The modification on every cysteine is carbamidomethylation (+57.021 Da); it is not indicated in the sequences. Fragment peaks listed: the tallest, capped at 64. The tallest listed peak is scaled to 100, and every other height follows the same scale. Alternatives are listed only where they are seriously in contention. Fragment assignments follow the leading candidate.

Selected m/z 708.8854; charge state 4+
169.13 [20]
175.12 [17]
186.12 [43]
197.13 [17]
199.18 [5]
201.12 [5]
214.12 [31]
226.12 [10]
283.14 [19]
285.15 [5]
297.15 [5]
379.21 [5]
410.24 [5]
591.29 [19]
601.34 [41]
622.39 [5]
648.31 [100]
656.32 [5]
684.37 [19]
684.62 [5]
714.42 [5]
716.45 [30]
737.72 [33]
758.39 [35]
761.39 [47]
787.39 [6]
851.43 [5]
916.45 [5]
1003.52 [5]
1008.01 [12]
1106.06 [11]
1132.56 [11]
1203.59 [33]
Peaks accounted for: 169.13 = a2; 175.12 = y1; 197.13 = b2; 297.15 = int PQA; 410.24 = int PQAL; 601.34 = y6; 622.39 = b6; 714.42 = y7; 737.72 = y21^3; 758.39 = y14^2; 851.43 = y16^2; 1008.01 = y19^2; 1106.06 = y21^2
Candidate: VPQALLPVAIEADTRGDEDKLGGALQR [highly likely]
PTMs: none | Monoisotopic mass: 2831.5141 Da | Precursor error: -0.6 ppm | Intensity explained: 34% | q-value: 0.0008 | Precursor neutral mass: 2831.512 Da | Order not shown by the fragments: V1-P2, Q3-L6, P7-V8, A9-E11, A12-D13, T14-K20, G22-Q26

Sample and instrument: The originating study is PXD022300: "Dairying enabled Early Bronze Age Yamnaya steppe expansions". The sample: organism: Homo sapiens; material: dental calculus (ancient). Proteolysis: trypsin. Acquisition was done on Q Exactive HF.